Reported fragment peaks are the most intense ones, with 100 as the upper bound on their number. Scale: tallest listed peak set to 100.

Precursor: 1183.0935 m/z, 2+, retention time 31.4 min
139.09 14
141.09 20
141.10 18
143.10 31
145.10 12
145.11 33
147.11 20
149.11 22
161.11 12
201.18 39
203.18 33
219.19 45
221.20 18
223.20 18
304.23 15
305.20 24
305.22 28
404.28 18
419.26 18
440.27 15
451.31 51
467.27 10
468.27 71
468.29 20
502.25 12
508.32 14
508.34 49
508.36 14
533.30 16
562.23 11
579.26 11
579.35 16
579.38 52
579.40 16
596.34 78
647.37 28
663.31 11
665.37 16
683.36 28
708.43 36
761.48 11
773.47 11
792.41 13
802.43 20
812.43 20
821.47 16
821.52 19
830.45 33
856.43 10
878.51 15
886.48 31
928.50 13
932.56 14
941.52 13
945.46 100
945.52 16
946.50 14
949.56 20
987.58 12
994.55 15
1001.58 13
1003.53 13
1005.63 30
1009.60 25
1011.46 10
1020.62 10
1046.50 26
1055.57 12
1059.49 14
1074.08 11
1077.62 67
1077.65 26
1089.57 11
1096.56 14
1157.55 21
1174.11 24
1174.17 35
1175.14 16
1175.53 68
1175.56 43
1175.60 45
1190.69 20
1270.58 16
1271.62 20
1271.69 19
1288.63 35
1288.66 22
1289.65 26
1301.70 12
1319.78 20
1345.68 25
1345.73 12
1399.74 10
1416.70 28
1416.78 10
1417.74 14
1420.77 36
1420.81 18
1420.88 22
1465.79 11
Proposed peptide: [iTRAQ8plex]-YQSFDTEIGAQIEAGK[iTRAQ8plex], probability 0.99
PTMs: an iTRAQ 8-plex tag on the N-terminus and an iTRAQ 8-plex tag on K16; Chemical formula: C91[13C]14H165N25[15N]2O34; Theoretical neutral mass: 2364.2423 Da; Share of listed intensity explained: 37%; Bonds covered: 13 of 15; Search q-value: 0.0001; Precursor neutral mass: 2364.172 Da; Order not shown by the fragments: Q11-E13
What each peak is: b5 (945.46); b2 (596.34); b1 (468.27); y8 (1077.62); y3 (579.38); y1 (451.31); y2 (508.34); b7 (1175.56); b8 (1288.63); b4 (830.45); b3 (683.36); b10 (1416.70); b6 (1046.50); b9 (1345.68); precursor-H2O²⁺ (1174.11); b7-H2O (1157.55); y6 (949.56); y9 (1190.69); b8-NH3 (1271.62); b4-H2O (812.43); y11 (1420.81); b3-H2O (665.37); a1 (440.27); y7 (1020.62)

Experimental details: organism=Arachis hypogaea. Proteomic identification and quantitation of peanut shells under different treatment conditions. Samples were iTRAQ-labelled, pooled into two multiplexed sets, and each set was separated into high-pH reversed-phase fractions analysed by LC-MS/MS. Conditions of this sample: run type: fraction series; material: shell; extract: high-pH reversed-phase peptide fraction; itraq channels: mixed treatment conditions. Digestion of the proteins employed trypsin. The spectra were recorded on TripleTOF 5600.